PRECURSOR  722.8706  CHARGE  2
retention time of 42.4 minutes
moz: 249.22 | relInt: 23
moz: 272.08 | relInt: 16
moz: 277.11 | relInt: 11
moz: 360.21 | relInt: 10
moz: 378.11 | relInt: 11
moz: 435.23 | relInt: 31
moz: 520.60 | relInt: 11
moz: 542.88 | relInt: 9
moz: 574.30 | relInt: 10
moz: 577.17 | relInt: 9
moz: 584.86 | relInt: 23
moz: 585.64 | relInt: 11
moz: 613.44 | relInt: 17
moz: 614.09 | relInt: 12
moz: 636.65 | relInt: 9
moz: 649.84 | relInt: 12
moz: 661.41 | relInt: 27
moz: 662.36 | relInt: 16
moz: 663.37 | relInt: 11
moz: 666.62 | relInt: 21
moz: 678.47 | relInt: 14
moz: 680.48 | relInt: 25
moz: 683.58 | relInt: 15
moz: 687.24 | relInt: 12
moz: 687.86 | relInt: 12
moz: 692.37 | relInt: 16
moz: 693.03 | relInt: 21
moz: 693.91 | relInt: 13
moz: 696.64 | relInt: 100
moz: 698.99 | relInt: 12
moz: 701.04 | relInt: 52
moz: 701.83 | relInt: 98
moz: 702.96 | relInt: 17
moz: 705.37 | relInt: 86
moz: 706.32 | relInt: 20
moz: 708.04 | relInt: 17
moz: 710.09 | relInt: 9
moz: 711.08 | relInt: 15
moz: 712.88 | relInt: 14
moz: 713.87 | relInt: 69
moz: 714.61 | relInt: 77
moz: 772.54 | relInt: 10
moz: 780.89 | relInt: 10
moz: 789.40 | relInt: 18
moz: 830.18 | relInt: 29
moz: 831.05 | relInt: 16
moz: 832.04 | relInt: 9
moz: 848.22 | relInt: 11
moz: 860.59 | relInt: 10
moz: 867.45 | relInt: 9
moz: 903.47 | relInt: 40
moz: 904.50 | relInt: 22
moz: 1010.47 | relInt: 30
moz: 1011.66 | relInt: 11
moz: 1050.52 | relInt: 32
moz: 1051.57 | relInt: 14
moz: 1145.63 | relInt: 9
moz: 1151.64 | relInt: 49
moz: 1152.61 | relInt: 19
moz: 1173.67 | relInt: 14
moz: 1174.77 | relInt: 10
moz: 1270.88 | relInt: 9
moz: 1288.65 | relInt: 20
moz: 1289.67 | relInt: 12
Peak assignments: {"y2": 272.08, "y3": 435.23, "y5": 678.47, "y9^2+": 584.86, "y10^2+": 666.62, "b2": 277.11, "b3": 378.11, "b8": 1010.47, "b9": 1173.67, "y4-NH3": 574.30, "y6-NH3": 789.40, "y7-NH3": 903.47, "y8-NH3": 1050.52, "b3-H2O": 360.21, "a2": 249.22, "p-H2O^2+": 713.87, "y7-NH3 13C": 904.50, "b8 13C": 1011.66, "y8-NH3 13C": 1051.57, "b9 13C": 1174.77}
Sequence: IYTFNQSRYPR (secure, 99%)
Modifications: none
Chemical formula: C66H97N19O18
Calculated mass: 1443.7259 Da
Matched intensity: 30%
Bond coverage: 6 of 10
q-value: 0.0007
Source protein: UTP--glucose-1-phosphate uridylyltransferase (Ugp2, Q91ZJ5)
Protein positions: 185-195
Protein's organism: Mus musculus

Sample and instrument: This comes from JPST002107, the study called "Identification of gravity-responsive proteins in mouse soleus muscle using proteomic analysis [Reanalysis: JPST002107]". Organism(s): Mus musculus. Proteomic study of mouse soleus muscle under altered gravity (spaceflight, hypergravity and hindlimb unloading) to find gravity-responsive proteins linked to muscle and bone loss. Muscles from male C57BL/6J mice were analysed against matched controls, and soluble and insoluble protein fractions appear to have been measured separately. Proteins were cut into peptides with trypsin. Instrument: LTQ Orbitrap Elite. Fragment masses are of low resolution, good to about 0.5 m/z.